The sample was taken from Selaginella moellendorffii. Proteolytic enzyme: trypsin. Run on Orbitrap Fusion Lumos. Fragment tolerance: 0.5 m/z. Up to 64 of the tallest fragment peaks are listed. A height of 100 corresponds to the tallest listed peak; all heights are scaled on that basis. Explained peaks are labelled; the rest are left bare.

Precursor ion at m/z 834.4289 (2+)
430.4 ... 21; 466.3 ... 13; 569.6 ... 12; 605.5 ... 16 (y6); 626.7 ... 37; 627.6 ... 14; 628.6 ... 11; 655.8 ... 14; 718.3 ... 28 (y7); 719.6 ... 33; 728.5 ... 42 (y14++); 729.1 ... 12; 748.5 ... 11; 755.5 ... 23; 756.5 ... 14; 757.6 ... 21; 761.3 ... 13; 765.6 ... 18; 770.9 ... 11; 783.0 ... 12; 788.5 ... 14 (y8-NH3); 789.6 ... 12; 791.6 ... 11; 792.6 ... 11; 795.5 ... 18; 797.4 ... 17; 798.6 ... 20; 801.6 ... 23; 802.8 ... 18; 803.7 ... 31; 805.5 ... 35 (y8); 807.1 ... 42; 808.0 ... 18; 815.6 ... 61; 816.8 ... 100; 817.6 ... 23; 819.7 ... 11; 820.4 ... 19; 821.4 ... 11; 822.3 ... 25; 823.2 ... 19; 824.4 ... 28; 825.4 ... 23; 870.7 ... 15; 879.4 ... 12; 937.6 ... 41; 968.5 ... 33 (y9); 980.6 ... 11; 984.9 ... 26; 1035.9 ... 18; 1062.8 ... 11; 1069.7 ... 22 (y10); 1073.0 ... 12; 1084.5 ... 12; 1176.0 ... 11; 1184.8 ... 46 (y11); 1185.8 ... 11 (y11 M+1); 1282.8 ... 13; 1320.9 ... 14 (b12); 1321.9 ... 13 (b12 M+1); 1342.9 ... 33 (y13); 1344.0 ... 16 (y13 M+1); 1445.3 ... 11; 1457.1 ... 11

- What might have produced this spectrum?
  LVISADTYSLEQGSGK [very strong, 99%]